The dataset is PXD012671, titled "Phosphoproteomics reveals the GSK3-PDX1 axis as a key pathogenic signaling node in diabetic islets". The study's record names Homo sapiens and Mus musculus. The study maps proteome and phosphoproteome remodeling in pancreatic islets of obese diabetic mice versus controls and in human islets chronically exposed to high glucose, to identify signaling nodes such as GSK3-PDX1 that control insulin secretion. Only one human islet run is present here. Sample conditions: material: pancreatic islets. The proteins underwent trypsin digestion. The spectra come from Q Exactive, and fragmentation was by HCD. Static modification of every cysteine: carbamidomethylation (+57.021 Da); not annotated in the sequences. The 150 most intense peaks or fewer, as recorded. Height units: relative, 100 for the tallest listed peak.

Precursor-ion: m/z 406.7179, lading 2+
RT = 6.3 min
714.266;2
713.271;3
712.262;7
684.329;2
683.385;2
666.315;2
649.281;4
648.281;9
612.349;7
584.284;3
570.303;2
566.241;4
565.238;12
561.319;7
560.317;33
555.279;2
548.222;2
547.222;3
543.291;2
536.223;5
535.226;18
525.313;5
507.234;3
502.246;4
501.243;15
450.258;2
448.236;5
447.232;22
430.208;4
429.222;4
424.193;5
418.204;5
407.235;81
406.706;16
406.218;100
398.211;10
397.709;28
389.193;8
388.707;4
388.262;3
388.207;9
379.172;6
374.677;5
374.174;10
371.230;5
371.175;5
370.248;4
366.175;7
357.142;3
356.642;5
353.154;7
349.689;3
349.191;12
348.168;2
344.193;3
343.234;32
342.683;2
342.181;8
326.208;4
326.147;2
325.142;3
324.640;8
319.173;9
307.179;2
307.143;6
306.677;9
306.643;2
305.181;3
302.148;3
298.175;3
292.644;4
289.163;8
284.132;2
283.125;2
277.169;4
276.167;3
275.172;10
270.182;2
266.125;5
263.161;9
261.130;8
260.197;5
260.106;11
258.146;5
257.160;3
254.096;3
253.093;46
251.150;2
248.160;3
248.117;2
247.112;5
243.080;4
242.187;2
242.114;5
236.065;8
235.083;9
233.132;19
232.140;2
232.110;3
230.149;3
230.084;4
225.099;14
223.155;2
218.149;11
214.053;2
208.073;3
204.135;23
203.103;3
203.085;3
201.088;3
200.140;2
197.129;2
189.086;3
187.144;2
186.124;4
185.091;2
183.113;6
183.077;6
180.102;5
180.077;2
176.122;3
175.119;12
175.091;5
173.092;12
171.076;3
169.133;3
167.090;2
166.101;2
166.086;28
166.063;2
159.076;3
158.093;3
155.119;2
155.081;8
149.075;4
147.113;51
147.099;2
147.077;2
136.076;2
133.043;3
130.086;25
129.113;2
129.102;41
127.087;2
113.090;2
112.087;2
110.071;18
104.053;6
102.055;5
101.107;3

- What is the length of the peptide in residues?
  Number of residues: 7.

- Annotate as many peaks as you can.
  [(147.113, "y1 +K"), (260.197, "y2 +L"), (388.262, "y3 +Q"), (525.313, "y4 +H"), (263.161, "y4^2"), (612.349, "y5 +S"), (306.677, "y5^2"), (683.385, "y6 +A"), (201.088, "b2 +EA"), (666.315, "b6"), (129.102, "y1-H2O"), (130.086, "y1-NH3"), (242.187, "y2-H2O"), (370.248, "y3-H2O"), (371.230, "y3-NH3"), (183.077, "b2-H2O"), (535.226, "b5-H2O"), (102.055, "a1"), (173.092, "a2"), (397.709, "p-H2O^2"), (424.193, "int(ASHQ)"), (101.107, "Imm-K"), (110.071, "Imm-H"), (307.179, "y5^2 iso1"), (398.211, "p-H2O^2 iso1")]

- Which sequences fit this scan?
  EASHQLK
Probability correct: 0.95